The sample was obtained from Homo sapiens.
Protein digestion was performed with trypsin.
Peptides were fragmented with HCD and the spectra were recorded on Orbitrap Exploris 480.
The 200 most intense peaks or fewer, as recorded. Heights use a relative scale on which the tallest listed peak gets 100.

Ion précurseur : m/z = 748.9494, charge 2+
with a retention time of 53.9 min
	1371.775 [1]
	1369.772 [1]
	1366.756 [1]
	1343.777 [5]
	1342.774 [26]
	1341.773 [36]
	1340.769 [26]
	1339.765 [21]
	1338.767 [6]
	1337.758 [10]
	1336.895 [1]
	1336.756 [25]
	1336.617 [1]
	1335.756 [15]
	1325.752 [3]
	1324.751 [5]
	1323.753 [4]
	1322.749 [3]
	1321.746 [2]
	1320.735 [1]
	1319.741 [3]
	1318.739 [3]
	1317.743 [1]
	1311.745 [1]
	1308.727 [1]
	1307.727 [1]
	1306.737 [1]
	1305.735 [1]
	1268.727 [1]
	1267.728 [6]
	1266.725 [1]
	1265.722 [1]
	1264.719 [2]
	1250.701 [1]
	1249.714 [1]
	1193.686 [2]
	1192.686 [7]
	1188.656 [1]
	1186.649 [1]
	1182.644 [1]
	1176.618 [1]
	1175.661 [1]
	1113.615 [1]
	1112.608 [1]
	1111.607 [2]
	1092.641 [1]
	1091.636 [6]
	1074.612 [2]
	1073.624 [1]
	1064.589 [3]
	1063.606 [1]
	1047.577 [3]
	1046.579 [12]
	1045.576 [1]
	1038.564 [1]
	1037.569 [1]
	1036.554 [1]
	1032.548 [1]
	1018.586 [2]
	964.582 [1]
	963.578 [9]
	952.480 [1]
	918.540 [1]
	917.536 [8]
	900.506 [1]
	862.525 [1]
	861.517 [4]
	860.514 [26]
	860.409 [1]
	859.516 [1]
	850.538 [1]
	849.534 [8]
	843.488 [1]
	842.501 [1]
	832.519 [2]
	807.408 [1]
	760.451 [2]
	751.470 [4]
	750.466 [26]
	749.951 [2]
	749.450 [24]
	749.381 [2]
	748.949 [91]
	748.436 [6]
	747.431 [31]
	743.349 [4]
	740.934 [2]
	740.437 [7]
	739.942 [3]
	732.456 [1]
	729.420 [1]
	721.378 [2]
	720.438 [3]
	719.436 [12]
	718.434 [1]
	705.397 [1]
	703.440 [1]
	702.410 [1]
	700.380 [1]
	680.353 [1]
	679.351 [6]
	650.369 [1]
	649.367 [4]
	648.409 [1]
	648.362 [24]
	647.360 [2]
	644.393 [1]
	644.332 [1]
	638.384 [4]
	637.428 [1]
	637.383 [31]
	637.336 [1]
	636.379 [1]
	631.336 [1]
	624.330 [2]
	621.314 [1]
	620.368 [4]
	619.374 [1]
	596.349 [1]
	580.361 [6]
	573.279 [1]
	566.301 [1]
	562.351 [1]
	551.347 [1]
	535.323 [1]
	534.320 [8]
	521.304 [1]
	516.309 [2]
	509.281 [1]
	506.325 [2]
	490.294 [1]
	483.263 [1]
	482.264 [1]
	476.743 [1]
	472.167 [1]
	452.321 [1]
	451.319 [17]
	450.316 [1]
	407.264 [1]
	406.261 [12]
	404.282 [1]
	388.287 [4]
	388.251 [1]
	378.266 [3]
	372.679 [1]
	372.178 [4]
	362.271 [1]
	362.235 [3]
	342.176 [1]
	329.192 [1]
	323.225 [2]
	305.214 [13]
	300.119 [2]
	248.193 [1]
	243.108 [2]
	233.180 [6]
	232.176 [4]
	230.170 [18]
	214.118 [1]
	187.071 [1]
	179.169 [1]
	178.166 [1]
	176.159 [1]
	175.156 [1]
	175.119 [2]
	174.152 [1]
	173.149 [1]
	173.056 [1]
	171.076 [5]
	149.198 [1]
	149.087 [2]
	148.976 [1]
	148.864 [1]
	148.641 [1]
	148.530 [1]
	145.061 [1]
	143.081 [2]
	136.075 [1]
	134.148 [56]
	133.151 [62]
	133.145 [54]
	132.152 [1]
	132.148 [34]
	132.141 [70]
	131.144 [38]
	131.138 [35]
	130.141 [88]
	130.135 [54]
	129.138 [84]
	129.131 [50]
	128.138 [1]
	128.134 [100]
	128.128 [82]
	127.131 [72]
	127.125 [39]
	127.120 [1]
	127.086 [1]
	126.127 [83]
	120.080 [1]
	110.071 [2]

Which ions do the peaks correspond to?
126.127 (tag reporter), 127.120 (tag reporter), 127.125 (tag reporter), 127.131 (tag reporter), 128.128 (tag reporter), 128.134 (tag reporter), 128.138 (tag reporter), 129.131 (tag reporter), 129.138 (tag reporter), 130.135 (tag reporter), 130.141 (tag reporter), 131.138 (tag reporter), 131.144 (tag reporter), 132.141 (tag reporter), 132.148 (tag reporter), 132.152 (tag reporter), 133.145 (tag reporter), 133.151 (tag reporter), 134.148 (tag reporter), 305.214 (intact tag), 342.176 (QNV internal), 378.266 (a(1)), 406.261 (b(1)), 407.264 (b(1) M+1), 451.319 (y(1)), 452.321 (y(1) M+1), 506.325 (a(2)), 516.309 (b(2)-H2O), 534.320 (b(2)), 535.323 (b(2) M+1), 562.351 (y(2)-H2O), 580.361 (y(2)), 619.374 (y(3)-H2O), 620.368 (a(3)), 631.336 (b(3)-NH3), 637.383 (y(3)), 638.384 (y(3) M+1), 648.362 (b(3)), 649.367 (b(3) M+1), 650.369 (b(3) M+2), 729.420 (b(4)-H2O), 732.456 (y(4)-H2O), 739.942 (p-H2O²⁺), 740.437 (p-NH3²⁺), 740.934 (p-NH3²⁺ M+1), 748.949 (p²⁺), 749.450 (p²⁺ M+1), 749.951 (p²⁺ M+2), 832.519 (a(5)), 842.501 (b(5)-H2O), 843.488 (b(5)-NH3), 849.534 (y(5)), 850.538 (y(5) M+1), 860.514 (b(5)), 861.517 (b(5) M+1), 862.525 (b(5) M+2), 900.506 (b(6)-NH3), 917.536 (b(6)), 918.540 (b(6) M+1), 963.578 (y(6)), 964.582 (y(6) M+1), 1018.586 (a(7)), 1046.579 (b(7)), 1047.577 (b(7) M+1), 1073.624 (y(7)-H2O), 1074.612 (y(7)-NH3), 1091.636 (y(7)), 1092.641 (y(7) M+1)

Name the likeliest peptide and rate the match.
(+304.21)-TQNVLGEK(+304.21)
Confidence: 99%

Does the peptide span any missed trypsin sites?
Zero missed sites.